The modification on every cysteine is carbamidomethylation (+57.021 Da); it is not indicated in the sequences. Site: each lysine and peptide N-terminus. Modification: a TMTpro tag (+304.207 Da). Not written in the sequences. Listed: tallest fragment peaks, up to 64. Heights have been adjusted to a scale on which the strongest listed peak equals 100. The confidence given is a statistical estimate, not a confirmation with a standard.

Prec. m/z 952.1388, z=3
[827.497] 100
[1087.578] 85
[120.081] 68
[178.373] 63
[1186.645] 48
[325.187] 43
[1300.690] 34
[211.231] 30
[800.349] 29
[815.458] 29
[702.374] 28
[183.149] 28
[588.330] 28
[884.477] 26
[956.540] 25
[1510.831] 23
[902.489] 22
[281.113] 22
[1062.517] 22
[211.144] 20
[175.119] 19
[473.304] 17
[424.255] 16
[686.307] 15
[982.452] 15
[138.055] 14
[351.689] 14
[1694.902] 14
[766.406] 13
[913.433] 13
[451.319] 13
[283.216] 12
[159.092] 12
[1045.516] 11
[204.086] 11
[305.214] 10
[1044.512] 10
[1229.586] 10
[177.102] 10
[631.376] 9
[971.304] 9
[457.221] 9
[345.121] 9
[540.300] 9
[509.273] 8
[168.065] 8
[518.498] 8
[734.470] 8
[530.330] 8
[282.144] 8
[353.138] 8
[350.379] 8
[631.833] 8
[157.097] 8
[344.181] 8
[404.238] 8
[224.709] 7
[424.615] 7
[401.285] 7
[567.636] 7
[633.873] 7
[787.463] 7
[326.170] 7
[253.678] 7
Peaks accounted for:
| m/z | ion |
|---|---|
| 175.119 | y1 |
| 401.285 | y3 |
| 530.330 | y4 |
| 631.376 | y5 |
| 827.497 | y7 |
| 956.540 | y8 |
| 1087.578 | y9 |
| 1186.645 | y10 |
| 1300.690 | y11 |
| 1510.831 | y13 |
| 1694.902 | y15 |
| 686.307 | b3 |
| 800.349 | b4 |
| 913.433 | b5 |
| 473.304 | b2-H3PO4 |
| 588.330 | b3-H3PO4 |
| 702.374 | b4-H3PO4 |
| 815.458 | b5-H3PO4 |
| 902.489 | b6-H3PO4 |
| 982.452 | b6-H2O |
| 1062.517 | b7-H3PO4 |
| 183.149 | PL-CO internal |
| 211.144 | PL internal |
| 282.144 | PSP internal |
| 325.187 | PLN internal |
| 326.170 | EPV internal |
| 344.181 | TEL internal |
| 345.121 | SCP internal |
| 424.255 | PLNV internal |
| 509.273 | PSPLN internal |
| 540.300 | PVTEL internal |
| 305.214 | tag ion |
Interpretation: S(ph)VDNLSCPSPLNVMEPVTELIR
Certainty: 0.99
Formula: C113[13C]7H202N29[15N]2O42PS2 | Theoretical neutral mass: 2853.3978 Da | Error: -1.1 ppm | Intensity explained: 62% | Bond coverage: 14 of 21 | Protein: Protein ITPRID2 (Itprid2, Q922B9) | Residues: 1051-1072 | Organism: Mus musculus | Measured neutral mass: 2853.395 Da

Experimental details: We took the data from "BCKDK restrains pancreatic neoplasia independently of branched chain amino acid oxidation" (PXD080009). Taxon: Mus musculus. Digestion protease: trypsin. Spectra were acquired by HCD fragmentation; the instrument was Orbitrap Fusion Lumos.